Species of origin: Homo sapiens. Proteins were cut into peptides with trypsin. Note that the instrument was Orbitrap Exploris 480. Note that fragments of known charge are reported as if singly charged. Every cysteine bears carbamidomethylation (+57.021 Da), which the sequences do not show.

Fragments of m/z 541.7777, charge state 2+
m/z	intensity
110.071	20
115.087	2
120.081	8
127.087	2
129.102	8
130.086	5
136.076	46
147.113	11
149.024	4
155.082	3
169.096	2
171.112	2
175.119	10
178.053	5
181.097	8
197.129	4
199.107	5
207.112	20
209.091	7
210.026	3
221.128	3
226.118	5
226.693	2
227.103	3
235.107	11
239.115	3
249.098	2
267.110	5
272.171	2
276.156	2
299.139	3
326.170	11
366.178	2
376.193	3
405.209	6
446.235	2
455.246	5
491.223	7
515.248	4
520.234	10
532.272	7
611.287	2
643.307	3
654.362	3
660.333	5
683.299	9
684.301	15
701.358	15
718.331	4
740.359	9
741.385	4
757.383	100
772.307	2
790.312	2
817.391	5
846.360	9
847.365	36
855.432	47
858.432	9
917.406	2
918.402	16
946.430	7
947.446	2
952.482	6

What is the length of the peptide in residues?
Its length is 9 residues.

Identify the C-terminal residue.
K (lysine).

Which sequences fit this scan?
#1 (-17.03)-QITPQQQEK, almost certain

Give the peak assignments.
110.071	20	?
115.087	2	?
120.081	8	?
127.087	2	?
129.102	8	y1-H2O
130.086	5	y1-NH3
136.076	46	?
147.113	11	y1
149.024	4	?
155.082	3	?
169.096	2	?
171.112	2	?
175.119	10	?
178.053	5	?
181.097	8	?
197.129	4	a2
199.107	5	?
207.112	20	b2-H2O
209.091	7	?
210.026	3	?
221.128	3	?
226.118	5	?
226.693	2	?
227.103	3	?
235.107	11	?
239.115	3	?
249.098	2	?
267.110	5	?
272.171	2	?
276.156	2	y2
299.139	3	?
326.170	11	b3
366.178	2	?
376.193	3	?
405.209	6	b4-H2O
446.235	2	?
455.246	5	?
491.223	7	?
515.248	4	y4-NH3
520.234	10	?
532.272	7	y4
611.287	2	?
643.307	3	y5-NH3
654.362	3	?
660.333	5	y5
683.299	9	?
684.301	15	?
701.358	15	?
718.331	4	?
740.359	9	y6-NH3
741.385	4	?
757.383	100	y6
772.307	2	?
790.312	2	?
817.391	5	?
846.360	9	?
847.365	36	?
855.432	47	?
858.432	9	y7
917.406	2	?
918.402	16	?
946.430	7	?
947.446	2	?
952.482	6	?